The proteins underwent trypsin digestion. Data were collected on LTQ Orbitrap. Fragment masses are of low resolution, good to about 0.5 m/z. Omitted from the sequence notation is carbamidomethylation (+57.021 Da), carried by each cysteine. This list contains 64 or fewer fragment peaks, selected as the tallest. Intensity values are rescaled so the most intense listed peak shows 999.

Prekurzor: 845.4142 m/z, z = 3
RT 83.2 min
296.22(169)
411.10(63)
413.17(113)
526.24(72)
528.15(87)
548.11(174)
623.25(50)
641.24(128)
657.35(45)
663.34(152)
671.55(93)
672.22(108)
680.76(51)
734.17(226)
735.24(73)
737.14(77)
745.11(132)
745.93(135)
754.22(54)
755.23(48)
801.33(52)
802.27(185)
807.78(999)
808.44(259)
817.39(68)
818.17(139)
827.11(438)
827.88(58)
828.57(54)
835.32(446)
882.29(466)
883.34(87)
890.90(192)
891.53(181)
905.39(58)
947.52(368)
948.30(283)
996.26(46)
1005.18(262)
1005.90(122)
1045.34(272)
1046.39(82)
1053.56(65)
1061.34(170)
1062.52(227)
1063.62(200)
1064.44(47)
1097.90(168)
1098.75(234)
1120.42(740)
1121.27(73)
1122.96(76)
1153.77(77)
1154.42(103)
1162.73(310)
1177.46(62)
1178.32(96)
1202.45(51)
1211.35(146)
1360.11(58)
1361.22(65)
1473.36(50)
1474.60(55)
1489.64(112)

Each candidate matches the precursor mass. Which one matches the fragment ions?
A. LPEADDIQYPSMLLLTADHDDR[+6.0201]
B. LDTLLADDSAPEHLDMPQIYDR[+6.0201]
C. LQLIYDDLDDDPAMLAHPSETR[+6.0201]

Option A, LPEADDIQYPSMLLLTADHDDR[+6.0201].

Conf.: very high
What each peak is: 807.78 -> y21^3, 1120.42 -> b20^2, 882.29 -> b8, 835.32 -> y7, 827.11 -> y14^2, 947.52 -> y16^2, 1162.73 -> y20^2, 948.30 -> y8, 1045.34 -> b9, 1005.18 -> y17^2, 1062.52 -> y18^2 or b19^2, 734.17 -> y6, 890.90 -> y15^2, 548.11 -> y4, 1061.34 -> y9, 296.22 -> y2, 1097.90 -> y19^2, 1211.35 -> y21^2 or b11-H2O, 818.17 -> y7-NH3, 745.11 -> y13^2, 641.24 -> b6, 1489.64 -> y13, 672.22 -> b12-H2O^2 or b12-NH3^2, 883.34 -> b8 isotope, 1046.39 -> b9 isotope, 735.24 -> y6 isotope, 526.24 -> b5, 1177.46 -> b21^2, 754.22 -> b7, 680.76 -> b12^2, 623.25 -> b6-H2O